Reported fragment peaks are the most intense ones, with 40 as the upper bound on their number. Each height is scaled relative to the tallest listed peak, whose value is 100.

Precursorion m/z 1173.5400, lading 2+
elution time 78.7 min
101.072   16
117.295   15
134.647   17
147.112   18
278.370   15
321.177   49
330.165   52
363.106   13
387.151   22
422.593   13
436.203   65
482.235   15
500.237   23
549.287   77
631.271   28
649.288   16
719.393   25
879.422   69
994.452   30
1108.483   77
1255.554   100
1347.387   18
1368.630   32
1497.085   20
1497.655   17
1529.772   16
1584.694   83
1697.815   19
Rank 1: MSTSELISELFNDC(cam)GLLDSSK
P(correct): 90%
Other candidates: n/a
Modifications: carbamidomethylation on C14
Chemical formula: C98H160N24O38S2
Error: -4.8 ppm
Backbone bonds with an ion: 12 of 20
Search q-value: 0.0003
From protein: H(+)/Cl(-) exchange transporter 5 (CLCN5, P51795)
Location: 449-469
Species: Homo sapiens
Order not shown by the fragments: M1-L6, S8-E9, G15-L16
Annotated peaks:
y11+: 1255.554
y14+: 1584.694
y10+: 1108.483
y5+: 549.287
y8+: 879.422
y4+: 436.203
int(SEL): 330.165
y3+: 321.177
y12+: 1368.630
y9+: 994.452
b6-H2O+: 631.271
y7+: 719.393
y15+: 1697.815
y1+: 147.112
b6+: 649.288

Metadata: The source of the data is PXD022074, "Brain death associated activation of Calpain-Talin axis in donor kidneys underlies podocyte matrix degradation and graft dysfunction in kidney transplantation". Sample from Homo sapiens. Recorded for this sample: run type: fraction series; material: kidney cortex biopsy, pooled; fraction: gel slice 09. Protease: trypsin. The instrument in this experiment was Q Exactive HF.